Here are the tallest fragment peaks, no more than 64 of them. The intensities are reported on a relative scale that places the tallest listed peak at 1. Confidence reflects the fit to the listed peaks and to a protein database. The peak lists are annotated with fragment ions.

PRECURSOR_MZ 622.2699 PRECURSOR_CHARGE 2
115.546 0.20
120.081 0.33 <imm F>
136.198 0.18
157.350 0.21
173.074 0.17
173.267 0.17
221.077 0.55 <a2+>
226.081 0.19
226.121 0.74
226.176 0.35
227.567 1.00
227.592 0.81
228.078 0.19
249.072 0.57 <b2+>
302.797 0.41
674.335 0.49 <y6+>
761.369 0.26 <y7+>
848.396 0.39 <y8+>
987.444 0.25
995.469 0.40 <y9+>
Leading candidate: VC[Methylthio]FSSPEEATK [90%]
Modified residues: methylthio (MMTS) blocking on C2
Calculated mass: 1242.5261 Da
Mass error: -0.7 ppm
Share of listed intensity explained: 38%
Observed mass: 1242.525 Da
Termini: one end was not made by the enzyme
Residues the ladder does not order: V1-C2, P6-K11

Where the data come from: The analysed material came from Homo sapiens. Recorded for this sample: strain: HEK293T; material: whole-cell lysate; extract: none (whole-cell digest); pool: Control-PEROXO and HA-PEROXO cells combined, high pH fractionated. Digestion: trypsin. Spectrometer: Q Exactive HF-X.